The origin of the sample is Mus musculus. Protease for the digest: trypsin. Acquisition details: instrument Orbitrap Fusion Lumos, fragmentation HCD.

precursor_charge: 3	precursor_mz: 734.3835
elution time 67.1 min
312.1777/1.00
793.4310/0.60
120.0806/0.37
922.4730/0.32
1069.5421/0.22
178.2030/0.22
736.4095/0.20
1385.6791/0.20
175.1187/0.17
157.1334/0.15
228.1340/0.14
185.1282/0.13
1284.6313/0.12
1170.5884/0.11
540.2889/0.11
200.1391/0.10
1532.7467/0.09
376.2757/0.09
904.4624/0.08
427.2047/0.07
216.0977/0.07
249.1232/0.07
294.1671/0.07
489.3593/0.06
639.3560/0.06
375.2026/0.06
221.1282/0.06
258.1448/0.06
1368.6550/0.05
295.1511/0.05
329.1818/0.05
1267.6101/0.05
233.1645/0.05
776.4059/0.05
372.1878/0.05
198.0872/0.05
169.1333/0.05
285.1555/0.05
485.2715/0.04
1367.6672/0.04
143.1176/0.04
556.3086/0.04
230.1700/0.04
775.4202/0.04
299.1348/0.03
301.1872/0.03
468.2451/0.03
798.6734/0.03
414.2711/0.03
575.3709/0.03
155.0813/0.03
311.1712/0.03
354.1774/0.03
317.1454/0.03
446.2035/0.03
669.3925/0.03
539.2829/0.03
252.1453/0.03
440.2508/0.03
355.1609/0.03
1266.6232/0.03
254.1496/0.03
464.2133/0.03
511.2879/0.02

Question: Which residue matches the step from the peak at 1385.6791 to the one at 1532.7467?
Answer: Observed difference: 147.0676. Matching residue: phenylalanine (F). Residue mass: 147.0684.

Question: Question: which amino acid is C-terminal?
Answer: R (arginine).

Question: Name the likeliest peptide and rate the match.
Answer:
  LASGINLFTNTFEGPVLDHR (prob. 0.99)

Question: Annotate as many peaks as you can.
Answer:
| m/z | ion |
|---|---|
| 175.12 | y(1) |
| 312.18 | y(2) |
| 427.20 | y(3) |
| 540.29 | y(4) |
| 639.36 | y(5) |
| 736.41 | y(6) |
| 793.43 | y(7) |
| 922.47 | y(8) |
| 1069.54 | y(9) |
| 1170.59 | y(10) |
| 1284.63 | y(11) |
| 1385.68 | y(12) |
| 1532.75 | y(13) |
| 185.13 | b(2) |
| 329.18 | b(4) |
| 556.31 | b(6) |
| 669.39 | b(7) |
| 294.17 | y(2)-H2O |
| 295.15 | y(2)-NH3 |
| 775.42 | y(7)-H2O |
| 776.41 | y(7)-NH3 |
| 904.46 | y(8)-H2O |
| 1266.62 | y(11)-H2O |
| 1267.61 | y(11)-NH3 |
| 1367.67 | y(12)-H2O |
| 1368.66 | y(12)-NH3 |
| 254.15 | b(3)-H2O |
| 311.17 | b(4)-H2O |
| 539.28 | b(6)-NH3 |
| 157.13 | a(2) |
| 301.19 | a(4) |
| 155.08 | int. GP |
| 198.09 | int. TN-H2O |
| 200.14 | int. IN-CO |
| 216.10 | int. TN |
| 221.13 | int. FT-CO |
| 228.13 | int. IN |
| 249.12 | int. FT |
| 258.14 | int. SGI |
| 285.16 | int. GIN |
| 299.13 | int. TNT-H2O |
| 317.15 | int. TNT |
| 372.19 | int. SGIN |
| 375.20 | int. NLF |
| 464.21 | int. FTNT |
| 120.08 | Imm-F |